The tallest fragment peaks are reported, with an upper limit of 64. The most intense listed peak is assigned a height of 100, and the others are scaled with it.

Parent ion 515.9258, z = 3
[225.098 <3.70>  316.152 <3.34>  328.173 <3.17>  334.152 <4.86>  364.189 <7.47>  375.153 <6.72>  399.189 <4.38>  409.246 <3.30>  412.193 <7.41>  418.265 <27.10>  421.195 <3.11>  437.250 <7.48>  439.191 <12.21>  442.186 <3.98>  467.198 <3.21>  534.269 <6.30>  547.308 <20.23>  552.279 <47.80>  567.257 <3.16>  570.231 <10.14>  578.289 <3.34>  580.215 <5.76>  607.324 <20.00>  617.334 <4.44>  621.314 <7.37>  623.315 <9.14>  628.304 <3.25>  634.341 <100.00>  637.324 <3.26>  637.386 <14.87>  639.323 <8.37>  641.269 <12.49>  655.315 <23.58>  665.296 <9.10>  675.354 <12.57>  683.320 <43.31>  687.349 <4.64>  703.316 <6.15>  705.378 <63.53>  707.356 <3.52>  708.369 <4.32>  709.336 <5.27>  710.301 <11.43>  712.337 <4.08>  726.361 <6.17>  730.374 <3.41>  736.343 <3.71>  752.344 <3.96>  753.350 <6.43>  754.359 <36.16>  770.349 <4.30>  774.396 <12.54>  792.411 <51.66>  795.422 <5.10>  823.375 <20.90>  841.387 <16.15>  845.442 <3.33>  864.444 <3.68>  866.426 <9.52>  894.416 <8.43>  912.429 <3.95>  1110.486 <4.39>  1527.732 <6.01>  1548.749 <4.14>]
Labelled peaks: y4 = 418.265, y5 = 547.308, y6 = 634.341, y7 = 705.378, y8 = 792.411, b4 = 437.250, b5 = 552.279, b6 = 683.320, b7 = 754.359, b8 = 841.387, b8 2+ = 421.195, b9 = 912.429, y8-H2O = 774.396, y9-H2O = 845.442, b5-H2O = 534.269, b7-H2O = 736.343, b8-H2O = 823.375, b8-H2O 2+ = 412.193, b9-H2O = 894.416, b11-H2O = 1110.486, a7 = 726.361, int SH = 225.098, int SEV = 316.152, int SASE = 375.153, int SHVD = 439.191
Interpretation: LSHVDMASASEVTAK
Assignment confidence: near certain
Modified residues: none; Elemental formula: C64H108N18O24S; Calculated mass: 1544.7505 Da; Matched intensity: 66%; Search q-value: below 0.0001; Species: Flavobacterium johnsoniae; Measured neutral mass: 1544.756 Da; Order taken from the database: L1-V4, V12-K15

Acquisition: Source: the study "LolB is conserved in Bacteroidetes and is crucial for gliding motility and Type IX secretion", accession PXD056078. Biological source: Flavobacterium johnsoniae. For digestion, trypsin was used. Mass spectrometer used: timsTOF Pro.